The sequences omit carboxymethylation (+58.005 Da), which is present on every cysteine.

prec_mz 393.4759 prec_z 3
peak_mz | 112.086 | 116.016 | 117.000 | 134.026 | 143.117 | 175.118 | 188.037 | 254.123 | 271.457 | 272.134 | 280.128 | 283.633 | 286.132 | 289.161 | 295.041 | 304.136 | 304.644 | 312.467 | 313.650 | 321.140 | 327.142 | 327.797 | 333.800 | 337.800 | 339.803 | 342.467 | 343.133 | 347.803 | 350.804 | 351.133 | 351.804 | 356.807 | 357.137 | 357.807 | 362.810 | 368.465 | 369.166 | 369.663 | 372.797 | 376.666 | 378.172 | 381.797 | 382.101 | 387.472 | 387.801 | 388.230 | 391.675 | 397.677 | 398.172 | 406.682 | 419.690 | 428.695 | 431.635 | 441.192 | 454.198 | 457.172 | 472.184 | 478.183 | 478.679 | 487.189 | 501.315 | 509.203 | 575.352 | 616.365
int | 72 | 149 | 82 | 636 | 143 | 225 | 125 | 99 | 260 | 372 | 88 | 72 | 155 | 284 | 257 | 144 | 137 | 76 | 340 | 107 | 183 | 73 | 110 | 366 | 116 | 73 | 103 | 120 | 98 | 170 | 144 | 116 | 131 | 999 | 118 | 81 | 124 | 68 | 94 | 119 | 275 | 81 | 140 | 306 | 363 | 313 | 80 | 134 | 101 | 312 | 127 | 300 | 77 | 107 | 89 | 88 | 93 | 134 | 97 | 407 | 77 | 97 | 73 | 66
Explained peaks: 175.118 = y1; 289.161 = y2; 388.230 = y3; 501.315 = y4; 378.172 = y6^2+; 428.695 = y7^2+; 286.132 = y7^3+; 509.203 = y8^2+; 339.803 = y8^3+; 272.134 = y2-17; 369.166 = y6-18^2+; 419.690 = y7-18^2+; 134.026 = a1; 295.041 = a2; 387.472 = prec-18^3+; 387.801 = prec-17^3+; 112.086 = Imm-R-17
Likeliest peptide: CCTESLVNR, carrying a calcium ion in place of two protons (+37.947 Da) at an undetermined site - high, 90%

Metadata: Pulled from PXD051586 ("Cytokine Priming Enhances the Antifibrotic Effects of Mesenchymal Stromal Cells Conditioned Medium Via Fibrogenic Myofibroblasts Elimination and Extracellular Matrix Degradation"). Organism(s): Homo sapiens. Sample details: strain: adipose-derived mesenchymal stromal cells; material: conditioned medium; treatment: none (resting); extract: proteins retained on 3 kDa filter. Enzymatic digestion was performed using trypsin. The mass spectrometer was Orbitrap Fusion.